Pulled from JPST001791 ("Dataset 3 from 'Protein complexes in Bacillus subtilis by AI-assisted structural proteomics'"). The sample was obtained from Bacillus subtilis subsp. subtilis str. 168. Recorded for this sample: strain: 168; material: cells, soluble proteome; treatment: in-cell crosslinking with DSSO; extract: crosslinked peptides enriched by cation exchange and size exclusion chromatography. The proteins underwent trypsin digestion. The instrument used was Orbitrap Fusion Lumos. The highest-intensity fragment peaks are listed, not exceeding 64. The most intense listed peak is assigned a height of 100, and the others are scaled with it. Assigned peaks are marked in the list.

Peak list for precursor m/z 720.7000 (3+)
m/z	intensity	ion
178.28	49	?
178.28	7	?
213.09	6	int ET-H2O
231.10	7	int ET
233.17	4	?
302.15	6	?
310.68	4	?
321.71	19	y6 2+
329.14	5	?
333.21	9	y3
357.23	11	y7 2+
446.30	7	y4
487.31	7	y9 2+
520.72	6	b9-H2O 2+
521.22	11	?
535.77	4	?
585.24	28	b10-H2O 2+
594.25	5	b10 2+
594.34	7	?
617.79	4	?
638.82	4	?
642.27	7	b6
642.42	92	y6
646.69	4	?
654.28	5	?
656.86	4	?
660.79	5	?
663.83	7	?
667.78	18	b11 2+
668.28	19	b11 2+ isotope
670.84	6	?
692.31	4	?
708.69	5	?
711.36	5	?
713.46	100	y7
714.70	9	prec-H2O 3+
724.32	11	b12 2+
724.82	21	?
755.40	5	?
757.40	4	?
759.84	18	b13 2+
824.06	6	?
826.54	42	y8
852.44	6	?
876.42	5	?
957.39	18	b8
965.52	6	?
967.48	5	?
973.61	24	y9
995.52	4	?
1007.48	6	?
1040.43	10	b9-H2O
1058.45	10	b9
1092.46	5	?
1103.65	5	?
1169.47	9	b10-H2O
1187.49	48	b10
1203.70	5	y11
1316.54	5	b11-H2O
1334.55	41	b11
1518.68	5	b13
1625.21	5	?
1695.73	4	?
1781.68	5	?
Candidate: [Gln->pyro-Glu]-QASKEDWETEFLAPVLSVK
ID confidence: firm
Other possibilities: n/a
PTMs: cyclisation to pyroglutamate on the N-terminus | Theoretical neutral mass: 2159.0787 Da | Mass error: -0.2 ppm | Intensity explained: 71% | Cleavages seen: 9 of 18 | Organism: Bacillus subtilis | Order not fixed by the main ion series: Q1-D6, W7-E8, P14-V15, S17-K19